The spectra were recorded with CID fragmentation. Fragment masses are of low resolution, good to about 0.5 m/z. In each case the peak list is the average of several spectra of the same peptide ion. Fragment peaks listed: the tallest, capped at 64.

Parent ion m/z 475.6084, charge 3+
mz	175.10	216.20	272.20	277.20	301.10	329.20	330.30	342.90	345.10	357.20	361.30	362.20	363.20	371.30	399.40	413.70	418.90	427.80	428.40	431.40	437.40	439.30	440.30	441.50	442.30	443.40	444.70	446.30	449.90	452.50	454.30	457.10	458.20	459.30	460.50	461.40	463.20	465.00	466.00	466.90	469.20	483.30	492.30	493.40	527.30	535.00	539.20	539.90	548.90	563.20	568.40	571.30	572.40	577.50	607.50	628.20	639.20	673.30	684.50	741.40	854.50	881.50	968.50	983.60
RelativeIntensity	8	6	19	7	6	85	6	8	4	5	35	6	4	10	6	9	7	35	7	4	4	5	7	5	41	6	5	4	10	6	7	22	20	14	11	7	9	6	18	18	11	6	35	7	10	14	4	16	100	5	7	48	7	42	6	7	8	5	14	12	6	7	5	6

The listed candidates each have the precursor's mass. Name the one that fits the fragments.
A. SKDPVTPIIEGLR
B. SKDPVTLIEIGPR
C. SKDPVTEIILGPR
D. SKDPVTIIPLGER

The answer is SKDPVTLIEIGPR, option B. Matched b and y ion counts: 9 for A, 21 for B, 14 for C and 15 for D.

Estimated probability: 99%
Annotated peaks:
548.90,b10 2+
329.20,y3
571.30,y5
577.50,b11 2+
442.30,y4
492.30,b9 2+
427.80,b8 2+
272.20,y2
539.90,b10-H2O 2+
684.50,y6
741.40,b7
371.30,b7 2+
449.90,y8 2+
527.30,b5
342.90,y6 2+
175.10,y1
572.40,y5 M+1
881.50,y8-NH3
983.60,b9
854.50,b8
399.40,y7 2+
443.40,y4 M+1
216.20,b2